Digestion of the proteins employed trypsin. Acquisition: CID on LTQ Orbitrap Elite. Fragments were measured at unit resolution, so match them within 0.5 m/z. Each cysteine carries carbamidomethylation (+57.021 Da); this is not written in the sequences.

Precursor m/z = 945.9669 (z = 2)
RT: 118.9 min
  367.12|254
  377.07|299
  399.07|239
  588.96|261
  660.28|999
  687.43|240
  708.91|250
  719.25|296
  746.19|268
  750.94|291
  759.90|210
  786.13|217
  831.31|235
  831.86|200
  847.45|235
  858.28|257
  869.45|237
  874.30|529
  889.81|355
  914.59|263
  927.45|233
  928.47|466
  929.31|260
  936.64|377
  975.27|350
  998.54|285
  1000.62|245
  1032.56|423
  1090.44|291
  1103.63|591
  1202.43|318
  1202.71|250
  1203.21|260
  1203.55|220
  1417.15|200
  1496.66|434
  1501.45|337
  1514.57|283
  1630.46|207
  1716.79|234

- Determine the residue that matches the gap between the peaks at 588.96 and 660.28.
  For a gap of 71.32, the match is alanine (A), with residue mass 71.04.

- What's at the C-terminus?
  The residue is arginine (R).

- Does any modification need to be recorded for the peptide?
  None to report.

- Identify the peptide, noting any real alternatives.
  MEIDEAVASAVDALVAMR
Est. probability: 0.99
Competing matches: -

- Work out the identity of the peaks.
  377.07 (y3), 588.96 (y5), 660.28 (y6), 831.31 (a8), 874.30 (y8), 927.45 (y9-H2O), 928.47 (y9-NH3 or b9-H2O), 936.64 (prec-H2O 2+), 1032.56 (y10), 1103.63 (y11), 1202.43 (y12), 1496.66 (b15-H2O), 1514.57 (b15), 1630.46 (y16), 1716.79 (b17)

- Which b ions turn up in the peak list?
  b15 and b17.

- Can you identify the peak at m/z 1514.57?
  You are looking at b15 at m/z 1514.57, which corresponds to the first 15 residues (MEIDEAVASAVDALV), charge 1+.

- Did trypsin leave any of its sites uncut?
  None.